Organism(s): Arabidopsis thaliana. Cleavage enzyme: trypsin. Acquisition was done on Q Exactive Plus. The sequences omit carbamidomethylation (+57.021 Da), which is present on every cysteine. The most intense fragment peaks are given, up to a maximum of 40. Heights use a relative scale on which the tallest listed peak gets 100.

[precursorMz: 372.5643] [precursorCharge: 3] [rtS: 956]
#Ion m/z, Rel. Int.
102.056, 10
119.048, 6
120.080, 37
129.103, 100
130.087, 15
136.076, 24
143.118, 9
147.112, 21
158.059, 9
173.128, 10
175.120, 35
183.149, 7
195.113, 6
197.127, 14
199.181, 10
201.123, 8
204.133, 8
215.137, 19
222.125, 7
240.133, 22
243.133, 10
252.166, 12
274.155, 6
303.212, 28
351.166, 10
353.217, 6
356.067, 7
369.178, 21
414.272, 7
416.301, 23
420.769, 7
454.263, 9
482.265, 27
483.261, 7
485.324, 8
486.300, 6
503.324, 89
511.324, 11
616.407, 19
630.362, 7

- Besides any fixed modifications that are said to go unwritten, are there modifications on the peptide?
  None.

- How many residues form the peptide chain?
  Peptide length = 9 residues.

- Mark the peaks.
  a1 = 102.056, int IS-CO = 173.128, y1 = 175.120, int IS = 201.123, int EL-CO = 215.137, b2-H2O = 240.133, int EL = 243.133, y4^2+ = 252.166, y2 = 303.212, b3-H2O = 369.178, y3 = 416.301, y7-H2O^2+ = 420.769, b4-H2O = 482.265, y4-H2O = 485.324, y4-NH3 = 486.300, y4 = 503.324, y5 = 616.407

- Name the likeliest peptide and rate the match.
  EKELISLKR (confidence 99%)

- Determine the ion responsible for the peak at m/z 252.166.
  m/z 252.166 is assigned as y4^2+, that is, the last 4 residues (SLKR), charge 2+.

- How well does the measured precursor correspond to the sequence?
  Using the theoretical m/z of 372.5643, one obtains an error of +0.1 ppm.

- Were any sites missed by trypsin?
  Number missed: 2, directly after K2 and K8.

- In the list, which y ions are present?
  y1, y2, y3, y4 and y5.